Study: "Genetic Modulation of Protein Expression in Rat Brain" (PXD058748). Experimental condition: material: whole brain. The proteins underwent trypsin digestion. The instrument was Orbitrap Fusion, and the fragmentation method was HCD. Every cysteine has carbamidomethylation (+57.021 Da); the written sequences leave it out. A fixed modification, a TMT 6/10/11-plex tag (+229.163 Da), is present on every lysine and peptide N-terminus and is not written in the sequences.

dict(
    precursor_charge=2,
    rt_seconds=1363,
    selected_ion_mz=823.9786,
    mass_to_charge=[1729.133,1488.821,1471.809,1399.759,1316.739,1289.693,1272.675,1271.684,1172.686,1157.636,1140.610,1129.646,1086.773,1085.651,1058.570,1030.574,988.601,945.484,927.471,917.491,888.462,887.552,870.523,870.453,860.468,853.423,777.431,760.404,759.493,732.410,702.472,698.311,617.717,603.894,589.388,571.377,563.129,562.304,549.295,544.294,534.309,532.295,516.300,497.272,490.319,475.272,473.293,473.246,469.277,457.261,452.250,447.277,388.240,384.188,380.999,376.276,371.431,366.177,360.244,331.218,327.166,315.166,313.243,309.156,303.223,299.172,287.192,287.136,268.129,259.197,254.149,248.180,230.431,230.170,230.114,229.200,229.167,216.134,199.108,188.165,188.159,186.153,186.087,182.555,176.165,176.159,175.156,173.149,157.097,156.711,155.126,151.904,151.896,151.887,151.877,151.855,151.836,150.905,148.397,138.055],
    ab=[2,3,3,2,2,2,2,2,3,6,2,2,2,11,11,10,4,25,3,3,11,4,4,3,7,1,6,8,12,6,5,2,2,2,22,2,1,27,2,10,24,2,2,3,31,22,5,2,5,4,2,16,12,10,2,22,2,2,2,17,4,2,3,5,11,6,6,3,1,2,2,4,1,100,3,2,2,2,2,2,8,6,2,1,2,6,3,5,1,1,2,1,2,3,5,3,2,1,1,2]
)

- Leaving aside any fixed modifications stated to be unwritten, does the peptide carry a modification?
  Negative.

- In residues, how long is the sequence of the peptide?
  Length: 12 residues.

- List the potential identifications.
  1. TGSSPTQGIVNK	secure

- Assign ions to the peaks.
  376.28 → y1 +K
490.32 → y2 +N
589.39 → y3 +V
702.47 → y4 +I
759.49 → y5 +G
887.55 → y6 +Q
988.60 → y7 +T
1085.65 → y8 +P
1172.69 → y9 +S
1316.74 → y11 +GS
331.22 → b1 +T
388.24 → b2 +G
475.27 → b3 +S
562.30 → b4 +S
760.40 → b6 +PT
888.46 → b7 +Q
945.48 → b8 +G
1058.57 → b9 +I
1157.64 → b10 +V
1271.68 → b11 +N
473.29 → y2-NH3
571.38 → y3-H2O
870.52 → y6-NH3
457.26 → b3-H2O
544.29 → b4-H2O
870.45 → b7-H2O
927.47 → b8-H2O
1140.61 → b10-NH3
303.22 → a1
360.24 → a2
447.28 → a3
534.31 → a4
732.41 → a6
860.47 → a7
917.49 → a8
1030.57 → a9
1129.65 → a10
186.09 → int QG
199.11 → int PT
230.11 → int TQ
287.14 → int TQG
299.17 → int QGI
309.16 → int PTQ-H2O
327.17 → int PTQ
384.19 → int PTQG
497.27 → int PTQGI
230.17 → whole tag

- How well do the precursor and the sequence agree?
  The m/z calculates to 823.9775, so the error is +1.3 ppm.

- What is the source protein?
  C-Jun-amino-terminal kinase-interacting protein 3 (Mapk8ip3, E9PSK7), residues 363 to 374.

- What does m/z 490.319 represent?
  The peak at m/z 490.319 belongs to y2, i.e. the last 2 residues (NK), charge 1+.